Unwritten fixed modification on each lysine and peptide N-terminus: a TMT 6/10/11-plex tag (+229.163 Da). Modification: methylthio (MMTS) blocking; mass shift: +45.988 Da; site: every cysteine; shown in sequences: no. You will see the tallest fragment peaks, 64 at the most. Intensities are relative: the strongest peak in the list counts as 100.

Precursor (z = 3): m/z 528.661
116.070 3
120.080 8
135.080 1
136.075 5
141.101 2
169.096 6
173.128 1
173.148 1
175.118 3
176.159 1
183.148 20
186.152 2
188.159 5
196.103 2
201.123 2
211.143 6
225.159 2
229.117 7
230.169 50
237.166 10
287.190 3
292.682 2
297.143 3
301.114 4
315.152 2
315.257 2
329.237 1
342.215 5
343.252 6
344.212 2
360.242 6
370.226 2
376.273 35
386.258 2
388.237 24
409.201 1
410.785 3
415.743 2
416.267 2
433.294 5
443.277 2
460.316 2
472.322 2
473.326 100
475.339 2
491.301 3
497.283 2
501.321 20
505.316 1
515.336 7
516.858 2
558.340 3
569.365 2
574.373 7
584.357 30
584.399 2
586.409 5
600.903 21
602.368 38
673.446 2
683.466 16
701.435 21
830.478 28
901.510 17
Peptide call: GTLTVEAPLPK
Estimated probability: 99%
Mods: only the fixed ones | Molecular formula: C67[13C]8H128N14[15N]2O20 | Share of listed intensity explained: 78% | Bond coverage: 10 of 10 | Order not fixed by the main ion series: none
Identified fragments:
116.070 3 ?
120.080 8 ?
135.080 1 ?
136.075 5 ?
141.101 2 internal AP-28
169.096 6 internal AP
173.128 1 internal TV-28
173.148 1 ?
175.118 3 ?
176.159 1 ?
183.148 20 internal PL-28
186.152 2 ?
188.159 5 ?
196.103 2 ?
201.123 2 internal TV
211.143 6 internal PL
225.159 2 ?
229.117 7 internal VE
230.169 50 whole tag
237.166 10 y2^2
287.190 3 b1
292.682 2 ?
297.143 3 ?
301.114 4 ?
315.152 2 ?
315.257 2 ?
329.237 1 ?
342.215 5 ?
343.252 6 ?
344.212 2 ?
360.242 6 a2
370.226 2 b2-18
376.273 35 y1
386.258 2 ?
388.237 24 b2
409.201 1 ?
410.785 3 ?
415.743 2 ?
416.267 2 ?
433.294 5 ?
443.277 2 ?
460.316 2 ?
472.322 2 ?
473.326 100 y2
475.339 2 ?
491.301 3 ?
497.283 2 ?
501.321 20 b3
505.316 1 ?
515.336 7 ?
516.858 2 ?
558.340 3 ?
569.365 2 ?
574.373 7 a4
584.357 30 b4-18
584.399 2 ?
586.409 5 y3
600.903 21 ?
602.368 38 b4
673.446 2 ?
683.466 16 y4
701.435 21 b5
830.478 28 b6
901.510 17 b7

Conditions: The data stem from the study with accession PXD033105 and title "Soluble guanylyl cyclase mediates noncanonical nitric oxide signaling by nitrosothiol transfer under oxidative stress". Species listed for the study: Mus musculus and Rattus norvegicus. Digestion protease: trypsin. Spectra from Q Exactive HF.